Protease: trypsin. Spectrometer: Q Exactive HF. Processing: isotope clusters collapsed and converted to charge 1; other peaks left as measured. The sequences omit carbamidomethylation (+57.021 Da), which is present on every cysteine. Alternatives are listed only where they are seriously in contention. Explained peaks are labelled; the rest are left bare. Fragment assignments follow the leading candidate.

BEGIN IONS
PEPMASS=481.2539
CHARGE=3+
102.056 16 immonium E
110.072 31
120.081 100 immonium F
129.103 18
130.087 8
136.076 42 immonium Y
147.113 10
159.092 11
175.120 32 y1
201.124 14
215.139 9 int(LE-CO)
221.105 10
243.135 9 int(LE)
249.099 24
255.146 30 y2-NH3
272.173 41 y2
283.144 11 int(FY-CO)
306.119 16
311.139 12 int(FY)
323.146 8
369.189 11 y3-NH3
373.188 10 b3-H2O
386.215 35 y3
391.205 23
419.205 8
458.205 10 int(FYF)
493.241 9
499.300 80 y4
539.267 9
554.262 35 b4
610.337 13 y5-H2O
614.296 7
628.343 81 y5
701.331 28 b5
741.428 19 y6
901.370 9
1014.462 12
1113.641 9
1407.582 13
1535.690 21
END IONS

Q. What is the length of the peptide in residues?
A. It has 11 residues.

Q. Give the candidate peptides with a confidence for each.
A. DKFYFLELNPR (confidence 0.99)

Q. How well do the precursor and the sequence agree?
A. Referenced to the computed m/z of 481.2540, the error is -0.2 ppm.

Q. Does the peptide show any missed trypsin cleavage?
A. 1: after K2.

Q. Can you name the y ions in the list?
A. y1, y2, y3, y4, y5 and y6.

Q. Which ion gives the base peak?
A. m/z: 120.081 | Ion: immonium F | Description: the immonium ion of phenylalanine